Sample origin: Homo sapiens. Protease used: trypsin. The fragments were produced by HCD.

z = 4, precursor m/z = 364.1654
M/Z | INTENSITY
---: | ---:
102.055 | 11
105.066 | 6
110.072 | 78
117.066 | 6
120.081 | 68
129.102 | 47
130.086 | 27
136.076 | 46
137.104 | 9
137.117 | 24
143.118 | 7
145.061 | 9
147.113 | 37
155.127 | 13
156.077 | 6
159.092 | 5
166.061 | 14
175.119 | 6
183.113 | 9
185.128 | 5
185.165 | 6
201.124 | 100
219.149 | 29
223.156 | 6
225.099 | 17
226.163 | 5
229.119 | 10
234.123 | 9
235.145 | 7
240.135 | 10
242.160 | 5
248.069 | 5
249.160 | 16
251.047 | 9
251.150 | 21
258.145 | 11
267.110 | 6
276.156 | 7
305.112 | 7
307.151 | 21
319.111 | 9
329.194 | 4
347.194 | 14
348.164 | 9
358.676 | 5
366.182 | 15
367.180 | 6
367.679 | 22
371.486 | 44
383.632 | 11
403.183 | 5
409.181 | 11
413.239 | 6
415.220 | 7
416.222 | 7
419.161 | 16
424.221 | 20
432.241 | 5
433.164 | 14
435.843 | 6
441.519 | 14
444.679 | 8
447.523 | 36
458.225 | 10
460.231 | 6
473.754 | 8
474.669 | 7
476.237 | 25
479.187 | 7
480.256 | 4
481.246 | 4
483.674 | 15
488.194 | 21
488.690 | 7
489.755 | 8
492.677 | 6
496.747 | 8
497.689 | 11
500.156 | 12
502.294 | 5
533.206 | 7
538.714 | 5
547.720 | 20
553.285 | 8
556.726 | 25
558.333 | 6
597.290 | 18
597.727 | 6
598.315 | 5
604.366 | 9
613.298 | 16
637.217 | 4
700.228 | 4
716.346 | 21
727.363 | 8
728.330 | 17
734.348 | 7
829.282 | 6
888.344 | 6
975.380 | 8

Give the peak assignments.
147.113 = y1 +K, 276.156 = y2 +E, 347.194 = y3 +A, 476.237 = y4 +E, 613.298 = y5 +H, 307.151 = y5²⁺, 728.330 = y6 +N[+0.9840], 888.344 = y7 +C[+57.0215], 444.679 = y7²⁺, 975.380 = y8 +S, 488.194 = y8²⁺, 556.726 = y9²⁺ +H, 371.486 = y9³⁺, 409.181 = y10³⁺ +I, 447.523 = y11³⁺ +D, 229.119 = b2 +ID, 240.135 = b4²⁺ +IH, 129.102 = y1-H2O, 130.086 = y1-NH3, 258.145 = y2-H2O, 458.225 = y4-H2O, 479.187 = y8-H2O²⁺, 547.720 = y9-H2O²⁺, 201.124 = a2, 223.156 = int IH-CO, 225.099 = int HS, 248.069 = int SC[+57.0215], 251.150 = int IH, 267.110 = int HE, 500.156 = int HSC[+57.0215]N[+0.9840], 102.055 = Imm-E, 110.072 = Imm-H

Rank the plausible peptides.
* IDIHSC[+57.0215]N[+0.9840]HEAEK (confident)